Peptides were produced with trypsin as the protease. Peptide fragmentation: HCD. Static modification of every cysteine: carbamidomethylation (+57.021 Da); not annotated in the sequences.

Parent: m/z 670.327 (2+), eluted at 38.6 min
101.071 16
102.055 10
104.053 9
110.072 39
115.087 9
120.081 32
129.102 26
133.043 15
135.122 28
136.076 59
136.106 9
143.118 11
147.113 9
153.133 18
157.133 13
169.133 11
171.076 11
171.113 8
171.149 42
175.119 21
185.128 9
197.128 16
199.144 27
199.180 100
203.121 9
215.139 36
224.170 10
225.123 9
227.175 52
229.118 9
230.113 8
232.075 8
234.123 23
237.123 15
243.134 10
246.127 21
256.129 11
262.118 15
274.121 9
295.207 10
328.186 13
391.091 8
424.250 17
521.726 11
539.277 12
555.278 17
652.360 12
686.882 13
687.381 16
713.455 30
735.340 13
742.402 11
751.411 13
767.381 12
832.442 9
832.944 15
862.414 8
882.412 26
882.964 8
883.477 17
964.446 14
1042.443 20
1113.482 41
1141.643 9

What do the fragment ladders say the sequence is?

The precursor ion (m/z 670.327, charge 2+) has a neutral mass of 1338.639 Da.

The y-ion series, read from the C-terminus, with a start of 19.018 (water plus a proton):
y1 153.133: +134.115 = K(+6.02)
y2 224.170: +71.037 = A
y3 295.207: +71.037 = A
y4 424.250: +129.043 = E
y5 539.277: +115.027 = D
y6 652.360: +113.083 = L/I
y7 767.381: +115.021 = D
y8 882.412: +115.031 = D
y9 1042.443: +160.031 = C(+57.02)
y10 1113.482: +71.039 = A
Last y -> MH+ (whole peptide): 226.16 = a gap consistent with L/I + L/I

That gives <gap 226.16>ACDDLDEAAK(+6.02); these steps do not settle the rest. Mass does not tell L from I, so L stands for either.

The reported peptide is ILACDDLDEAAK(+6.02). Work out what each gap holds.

- IL: calculated 226.168, observed 226.16
Calculated mass 1338.643 Da; observed 1338.639 Da.

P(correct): 0.99
Fragment assignments:
  102.055 imm. E
  133.043 imm. C(cam)
  135.122 y1-H2O
  136.106 y1-NH3
  153.133 y1
  199.180 a2
  224.170 y2
  227.175 b2
  295.207 y3
  391.091 int(CDD)
  424.250 y4
  521.726 y9++
  539.277 y5
  652.360 y6
  767.381 y7
  882.412 y8
  1042.443 y9
  1113.482 y10